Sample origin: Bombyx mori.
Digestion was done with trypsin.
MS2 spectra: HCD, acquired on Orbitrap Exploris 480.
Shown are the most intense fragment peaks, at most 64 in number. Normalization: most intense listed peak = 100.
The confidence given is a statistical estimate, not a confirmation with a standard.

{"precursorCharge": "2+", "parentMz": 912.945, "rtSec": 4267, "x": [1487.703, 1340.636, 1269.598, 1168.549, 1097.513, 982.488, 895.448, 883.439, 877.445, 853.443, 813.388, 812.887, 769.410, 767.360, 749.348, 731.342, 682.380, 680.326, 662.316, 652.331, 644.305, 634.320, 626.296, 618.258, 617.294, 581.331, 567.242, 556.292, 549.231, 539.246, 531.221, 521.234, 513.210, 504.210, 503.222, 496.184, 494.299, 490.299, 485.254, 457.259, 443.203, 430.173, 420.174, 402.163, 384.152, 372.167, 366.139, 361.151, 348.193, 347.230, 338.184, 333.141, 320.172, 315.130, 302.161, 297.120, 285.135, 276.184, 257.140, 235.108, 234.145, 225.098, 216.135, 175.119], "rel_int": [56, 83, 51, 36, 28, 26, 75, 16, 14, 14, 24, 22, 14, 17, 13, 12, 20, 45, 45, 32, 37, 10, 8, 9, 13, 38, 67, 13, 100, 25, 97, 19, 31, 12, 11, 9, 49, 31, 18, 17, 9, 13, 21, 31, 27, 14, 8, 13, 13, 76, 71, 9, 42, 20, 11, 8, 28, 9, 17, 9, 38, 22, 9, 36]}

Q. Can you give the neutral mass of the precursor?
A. 1823.875 Da, where the mass equals 2 times (m/z − 1.00728).

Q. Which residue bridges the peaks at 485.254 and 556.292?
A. Gap 71.038: alanine (A), residue mass 71.037.

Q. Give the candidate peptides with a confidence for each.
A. ISHFATADEFTDTTIR
Reliability: confident
Next best: none in contention

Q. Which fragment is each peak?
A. 175.119 (y1), 320.172 (b3-H2O), 338.184 (b3), 372.167 (int. SHF), 443.203 (int. SHFA), 457.259 (a4), 485.254 (b4), 490.299 (y4), 556.292 (b5), 626.296 (y11-H2O^2), 812.887 (y14^2), 813.388 (y14^2+i), 853.443 (y7), 982.488 (y8), 1097.513 (y9), 1168.549 (y10), 1269.598 (y11), 1340.636 (y12), 1487.703 (y13)

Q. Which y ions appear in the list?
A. y1, y4, y7, y8, y9, y10, y11, y12, y13 and y14.